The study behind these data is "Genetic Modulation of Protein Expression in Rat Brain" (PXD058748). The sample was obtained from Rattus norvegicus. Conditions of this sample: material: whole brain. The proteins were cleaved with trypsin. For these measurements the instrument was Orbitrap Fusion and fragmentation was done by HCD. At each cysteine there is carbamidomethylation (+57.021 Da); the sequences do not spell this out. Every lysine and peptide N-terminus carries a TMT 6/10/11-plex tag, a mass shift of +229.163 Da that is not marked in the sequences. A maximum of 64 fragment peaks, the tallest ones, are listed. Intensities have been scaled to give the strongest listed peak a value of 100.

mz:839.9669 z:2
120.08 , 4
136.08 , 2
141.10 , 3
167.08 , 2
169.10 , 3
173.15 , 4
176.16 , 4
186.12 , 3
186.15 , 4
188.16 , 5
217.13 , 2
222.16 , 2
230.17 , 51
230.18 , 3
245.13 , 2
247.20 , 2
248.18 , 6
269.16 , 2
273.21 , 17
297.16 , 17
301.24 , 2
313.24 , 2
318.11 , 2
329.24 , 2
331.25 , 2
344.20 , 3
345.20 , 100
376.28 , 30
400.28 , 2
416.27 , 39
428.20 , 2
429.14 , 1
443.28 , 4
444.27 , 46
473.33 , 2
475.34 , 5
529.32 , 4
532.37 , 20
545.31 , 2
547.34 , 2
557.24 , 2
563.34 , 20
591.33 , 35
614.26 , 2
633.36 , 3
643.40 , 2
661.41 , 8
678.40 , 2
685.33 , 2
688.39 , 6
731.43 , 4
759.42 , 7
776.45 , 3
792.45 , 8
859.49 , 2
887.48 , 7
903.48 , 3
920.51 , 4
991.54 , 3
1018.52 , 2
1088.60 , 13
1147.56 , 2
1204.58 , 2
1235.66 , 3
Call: DVFPAQMEGVK
Assignment confidence: 0.99
Modifications: only the fixed ones
Formula: C70[13C]8H125N15[15N]2O21S
Calculated mass: 1677.9166 Da
Precursor error: +1.6 ppm
Explained intensity: 84%
Backbone bonds with an ion: 10 of 10
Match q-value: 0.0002
Precursor neutral mass: 1677.919 Da
Matched peaks: 120.08 is imm F, 141.10 is int(PA-CO), 169.10 is int(PA), 217.13 is int(FP-CO), 230.17 is tag ion, 245.13 is int(FP), 297.16 is int(PAQ), 318.11 is int(MEG), 344.20 is int(VFP), 345.20 is b_1+, 376.28 is y_1+, 416.27 is a_2+, 428.20 is int(PAQM), 444.27 is b_2+, 475.34 is y_2+, 532.37 is y_3+, 557.24 is int(PAQME), 563.34 is a_3+, 591.33 is b_3+, 614.26 is int(PAQMEG), 643.40 is y_4-H2O+, 661.41 is y_4+, 688.39 is b_4+, 731.43 is a_5+, 759.42 is b_5+, 792.45 is y_5+, 859.49 is a_6+, 887.48 is b_6+, 903.48 is y_6-NH3+, 920.51 is y_6+, 991.54 is y_7+, 1018.52 is b_7+, 1088.60 is y_8+, 1147.56 is b_8+, 1204.58 is b_9+, 1235.66 is y_9+